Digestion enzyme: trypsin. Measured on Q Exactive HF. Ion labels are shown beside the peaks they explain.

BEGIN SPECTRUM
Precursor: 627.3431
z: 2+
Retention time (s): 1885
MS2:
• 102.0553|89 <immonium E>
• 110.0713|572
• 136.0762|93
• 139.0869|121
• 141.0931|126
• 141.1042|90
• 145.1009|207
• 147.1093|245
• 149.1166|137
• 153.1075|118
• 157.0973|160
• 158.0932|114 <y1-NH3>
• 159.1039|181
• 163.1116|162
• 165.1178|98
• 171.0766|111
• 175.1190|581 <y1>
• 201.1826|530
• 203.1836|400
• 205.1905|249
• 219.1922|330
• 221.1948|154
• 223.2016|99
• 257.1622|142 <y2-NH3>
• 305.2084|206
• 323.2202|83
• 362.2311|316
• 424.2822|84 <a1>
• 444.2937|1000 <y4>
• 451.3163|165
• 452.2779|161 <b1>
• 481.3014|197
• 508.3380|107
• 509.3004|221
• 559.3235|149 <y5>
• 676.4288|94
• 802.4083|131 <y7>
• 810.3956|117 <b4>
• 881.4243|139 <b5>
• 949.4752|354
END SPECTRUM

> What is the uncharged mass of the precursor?
Result 1252.672 Da; calc: (m/z − 1.00728) × 2.

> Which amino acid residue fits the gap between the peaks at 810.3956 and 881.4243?
Gap 71.0287: alanine (A), residue mass 71.0371.

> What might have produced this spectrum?
[iTRAQ8plex]-FNEN[Deamidated]AVVR (99%)

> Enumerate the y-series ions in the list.
y1, y4, y5 and y7.

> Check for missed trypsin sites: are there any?
No missed sites.

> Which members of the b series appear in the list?
b1, b4 and b5.

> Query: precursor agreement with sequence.
The computed m/z is 627.3432; the error is therefore -0.2 ppm.